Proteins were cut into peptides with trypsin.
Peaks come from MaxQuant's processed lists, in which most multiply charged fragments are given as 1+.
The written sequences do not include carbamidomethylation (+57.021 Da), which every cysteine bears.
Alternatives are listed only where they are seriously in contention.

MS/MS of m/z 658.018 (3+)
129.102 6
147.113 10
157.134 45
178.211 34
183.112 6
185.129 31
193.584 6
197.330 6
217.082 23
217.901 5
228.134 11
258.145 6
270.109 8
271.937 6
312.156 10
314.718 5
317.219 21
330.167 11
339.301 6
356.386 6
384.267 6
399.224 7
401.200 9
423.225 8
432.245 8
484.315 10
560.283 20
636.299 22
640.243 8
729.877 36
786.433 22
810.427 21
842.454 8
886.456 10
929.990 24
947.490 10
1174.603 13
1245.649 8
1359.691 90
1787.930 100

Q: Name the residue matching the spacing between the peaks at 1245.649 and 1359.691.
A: The interval measures 114.042 and matches asparagine (N), residue mass 114.043.

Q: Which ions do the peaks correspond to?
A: 147.113 = y(1) | 423.225 = y(3) | 560.283 = y(4) | 810.427 = y(6) | 947.490 = y(7) | 1174.603 = y(9) | 1245.649 = y(10) | 1359.691 = y(11) | 729.877 = y(12)++ | 786.433 = y(13)++ | 1787.930 = y(15) | 929.990 = y(16)++ | 185.129 = b(2) | 401.200 = b(4) | 129.102 = y(1)-H2O | 258.145 = y(2)-H2O | 157.134 = a(2) | 217.082 = internal-SE | 228.134 = internal-NL | 312.156 = internal-SEL-H2O | 330.167 = internal-SEL

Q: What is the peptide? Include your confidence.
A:
1. LASELVNANLHHIHFEK (0.99)

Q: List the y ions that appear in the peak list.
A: y1, y3, y4, y6, y7, y9, y10, y11, y12, y13, y15 and y16.

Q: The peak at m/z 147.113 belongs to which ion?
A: m/z 147.113, ion y(1), the last residue (K), charge 1+.

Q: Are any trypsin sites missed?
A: Missed sites: 0.

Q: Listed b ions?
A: b2 and b4.